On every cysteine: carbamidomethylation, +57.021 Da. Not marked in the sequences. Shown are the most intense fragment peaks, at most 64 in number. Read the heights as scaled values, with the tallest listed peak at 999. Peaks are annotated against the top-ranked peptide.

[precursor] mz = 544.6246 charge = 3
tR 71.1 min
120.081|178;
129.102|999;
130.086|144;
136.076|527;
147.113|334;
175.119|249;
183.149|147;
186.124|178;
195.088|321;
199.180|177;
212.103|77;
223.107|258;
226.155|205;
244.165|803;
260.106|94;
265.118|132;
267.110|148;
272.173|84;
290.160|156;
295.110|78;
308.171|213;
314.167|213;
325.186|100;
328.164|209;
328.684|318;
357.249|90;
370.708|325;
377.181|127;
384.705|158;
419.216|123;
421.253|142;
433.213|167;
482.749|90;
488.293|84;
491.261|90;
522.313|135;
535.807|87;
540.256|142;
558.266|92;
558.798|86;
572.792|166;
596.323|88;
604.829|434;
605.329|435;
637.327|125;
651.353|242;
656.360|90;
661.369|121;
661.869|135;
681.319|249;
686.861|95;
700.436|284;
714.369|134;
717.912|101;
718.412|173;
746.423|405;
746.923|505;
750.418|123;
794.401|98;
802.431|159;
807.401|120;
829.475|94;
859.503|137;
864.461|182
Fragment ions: y1 at 147.11; y2 at 244.17; y3 at 357.25; y4 at 488.29; y5 at 651.35; y6 at 750.42; y7 at 864.46; b2 at 267.11; b4 at 558.27; b5²⁺ at 328.16; b6²⁺ at 384.71; b8²⁺ at 491.26; b9²⁺ at 572.79; y1-H2O at 129.10; y1-NH3 at 130.09; y2-H2O at 226.16; b4-H2O at 540.26; b7-NH3²⁺ at 433.21; b8-NH3²⁺ at 482.75; int. PLN at 325.19; int. NVY at 377.18; immonium Y at 136.08
Possible identities: {"HEKYPLNVYMLPK": "99%"}
Monoisotopic mass: 1630.8541 Da | Precursor error: -1.3 ppm | Matched intensity: 40% | Backbone bonds with an ion: 10 of 12 | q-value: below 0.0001 | From protein: Adenosylhomocysteinase (NEMVEDRAFT_v1g234207, A7RME1) | Species: Nematostella vectensis | Neutral mass: 1630.852 Da

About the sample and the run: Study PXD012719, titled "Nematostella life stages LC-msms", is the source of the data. Biological source: Nematostella vectensis. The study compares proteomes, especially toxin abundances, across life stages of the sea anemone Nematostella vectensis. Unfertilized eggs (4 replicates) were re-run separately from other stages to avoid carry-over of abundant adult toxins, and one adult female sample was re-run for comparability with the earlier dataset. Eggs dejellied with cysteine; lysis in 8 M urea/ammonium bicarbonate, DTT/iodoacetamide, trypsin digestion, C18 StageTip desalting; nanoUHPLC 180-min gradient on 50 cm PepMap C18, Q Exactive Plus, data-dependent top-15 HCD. Digestion protease: trypsin. The technique used to fragment the peptides was HCD.